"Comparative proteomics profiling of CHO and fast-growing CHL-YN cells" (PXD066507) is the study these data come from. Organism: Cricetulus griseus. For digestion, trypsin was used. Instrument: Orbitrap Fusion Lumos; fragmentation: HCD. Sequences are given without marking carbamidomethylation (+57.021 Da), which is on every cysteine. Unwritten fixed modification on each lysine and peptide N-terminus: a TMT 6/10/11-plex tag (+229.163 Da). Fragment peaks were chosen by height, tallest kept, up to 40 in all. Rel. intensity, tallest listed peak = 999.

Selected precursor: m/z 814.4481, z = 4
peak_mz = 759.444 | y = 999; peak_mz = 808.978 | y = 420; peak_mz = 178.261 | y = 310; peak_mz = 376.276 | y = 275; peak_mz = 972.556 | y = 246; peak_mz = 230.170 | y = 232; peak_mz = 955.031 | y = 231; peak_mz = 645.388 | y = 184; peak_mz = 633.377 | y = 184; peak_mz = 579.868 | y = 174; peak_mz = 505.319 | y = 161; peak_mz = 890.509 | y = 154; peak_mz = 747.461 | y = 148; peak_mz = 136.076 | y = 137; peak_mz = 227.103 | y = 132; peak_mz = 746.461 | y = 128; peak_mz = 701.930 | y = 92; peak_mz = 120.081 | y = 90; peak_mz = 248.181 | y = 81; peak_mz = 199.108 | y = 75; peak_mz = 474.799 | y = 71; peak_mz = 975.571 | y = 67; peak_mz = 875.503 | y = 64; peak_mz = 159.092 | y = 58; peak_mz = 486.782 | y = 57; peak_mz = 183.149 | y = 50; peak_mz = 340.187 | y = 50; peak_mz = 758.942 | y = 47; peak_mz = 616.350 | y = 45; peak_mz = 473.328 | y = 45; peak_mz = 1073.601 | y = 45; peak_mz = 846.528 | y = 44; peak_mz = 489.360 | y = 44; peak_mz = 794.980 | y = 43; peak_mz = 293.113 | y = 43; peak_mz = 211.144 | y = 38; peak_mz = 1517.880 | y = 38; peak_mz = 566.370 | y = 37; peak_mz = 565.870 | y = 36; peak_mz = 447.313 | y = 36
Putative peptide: DVKFPLMLDVYELCTPELQEK, probability 99%
Modifications: only the fixed ones
Chemical formula: C140[13C]12H243N28[15N]3O42S2
Error: +1.4 ppm
Bond coverage: 15 of 20
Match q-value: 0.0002
Neutral mass: 3253.763 Da
Residues the ladder does not order: D1-F4, P5-L6, L13-C14
Peak labels:
mz,ion
759.44,b9²⁺
808.98,b10²⁺
376.28,y1
972.56,y6
230.17,cleaved tag
955.03,b12²⁺
645.39,b7²⁺
633.38,y3
579.87,b6²⁺
505.32,y2
890.51,b11²⁺
136.08,imm(Y)
227.10,int(PE)
746.46,y4
701.93,b8²⁺
120.08,imm(F)
199.11,int(TP)
474.80,b4²⁺
875.50,y5
486.78,y6²⁺
183.15,int(PL-CO)
340.19,int(PEL)
616.35,y3-NH3
1073.60,y7
293.11,int(YE)
211.14,int(PL)
1517.88,b9